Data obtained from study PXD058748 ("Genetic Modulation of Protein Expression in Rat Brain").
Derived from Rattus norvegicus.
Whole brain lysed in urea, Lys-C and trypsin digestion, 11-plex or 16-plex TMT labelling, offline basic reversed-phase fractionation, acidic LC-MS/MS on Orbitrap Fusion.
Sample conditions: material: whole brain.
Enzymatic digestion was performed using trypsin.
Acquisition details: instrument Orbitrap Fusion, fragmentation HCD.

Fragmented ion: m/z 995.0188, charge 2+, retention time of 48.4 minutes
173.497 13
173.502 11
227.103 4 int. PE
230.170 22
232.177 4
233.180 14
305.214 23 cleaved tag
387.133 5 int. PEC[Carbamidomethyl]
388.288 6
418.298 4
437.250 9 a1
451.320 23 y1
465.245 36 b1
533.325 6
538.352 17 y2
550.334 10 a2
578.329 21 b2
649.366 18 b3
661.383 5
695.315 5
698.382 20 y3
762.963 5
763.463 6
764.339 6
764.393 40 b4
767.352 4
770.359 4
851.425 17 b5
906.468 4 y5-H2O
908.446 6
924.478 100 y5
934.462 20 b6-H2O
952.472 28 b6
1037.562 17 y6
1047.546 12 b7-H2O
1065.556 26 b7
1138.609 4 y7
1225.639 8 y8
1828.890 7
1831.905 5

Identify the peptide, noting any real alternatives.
{"[TMTpro]-C[Carbamidomethyl]LADSTLPEC[Carbamidomethyl]SK[TMTpro]": 0.99}

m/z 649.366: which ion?
m/z: 649.366 | Ion: b3 | Description: the first 3 residues (CLA), charge 1+

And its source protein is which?
Afamin (Afm, P36953), residues 77 to 88.

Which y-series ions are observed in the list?
y1, y2, y3, y5, y6, y7 and y8.

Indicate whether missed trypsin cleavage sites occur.
No missed cleavages.